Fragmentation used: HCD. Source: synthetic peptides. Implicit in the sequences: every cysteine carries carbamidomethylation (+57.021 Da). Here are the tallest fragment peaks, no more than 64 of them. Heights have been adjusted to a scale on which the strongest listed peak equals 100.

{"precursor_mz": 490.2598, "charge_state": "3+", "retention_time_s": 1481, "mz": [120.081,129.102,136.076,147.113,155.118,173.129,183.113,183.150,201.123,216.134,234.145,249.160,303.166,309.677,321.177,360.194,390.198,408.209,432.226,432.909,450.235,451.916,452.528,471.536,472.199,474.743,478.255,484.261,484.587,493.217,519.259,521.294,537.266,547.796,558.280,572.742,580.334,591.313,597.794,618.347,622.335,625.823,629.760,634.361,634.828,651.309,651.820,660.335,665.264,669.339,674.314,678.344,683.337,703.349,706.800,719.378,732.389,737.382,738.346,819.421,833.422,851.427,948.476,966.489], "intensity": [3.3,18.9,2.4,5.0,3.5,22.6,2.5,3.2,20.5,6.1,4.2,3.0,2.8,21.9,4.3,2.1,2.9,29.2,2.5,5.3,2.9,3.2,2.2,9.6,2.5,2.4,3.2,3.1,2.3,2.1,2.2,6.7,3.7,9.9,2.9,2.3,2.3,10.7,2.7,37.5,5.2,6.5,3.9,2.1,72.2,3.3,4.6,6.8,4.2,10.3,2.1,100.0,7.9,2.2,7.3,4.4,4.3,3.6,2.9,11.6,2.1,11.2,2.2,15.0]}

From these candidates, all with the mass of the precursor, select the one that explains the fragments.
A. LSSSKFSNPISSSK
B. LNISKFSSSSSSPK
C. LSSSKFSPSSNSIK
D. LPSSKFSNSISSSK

Answer A: LSSSKFSNPISSSK.

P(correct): 99%
Peak identities: [(678.344, "y13^2"), (634.828, "y12^2"), (618.347, "y6"), (408.209, "y4"), (173.129, "a2"), (309.677, "y6^2"), (201.123, "b2"), (129.102, "y1-H2O"), (966.489, "y9"), (819.421, "y8"), (851.427, "b8"), (591.313, "y11^2"), (669.339, "y13-H2O^2"), (547.796, "y10^2"), (521.294, "y5"), (625.823, "y12-H2O^2"), (216.134, "y2-H2O"), (147.113, "y1"), (719.378, "b7-H2O"), (732.389, "y7"), (321.177, "y3"), (234.145, "y2"), (737.382, "b7"), (120.081, "imm F"), (484.261, "prec-H2O^3"), (450.235, "internal SSKF"), (390.198, "y4-H2O"), (303.166, "y3-H2O"), (183.113, "b2-H2O"), (474.743, "b9^2"), (484.587, "prec-NH3^3"), (948.476, "b9"), (360.194, "b7-H2O^2"), (833.422, "b8-H2O")]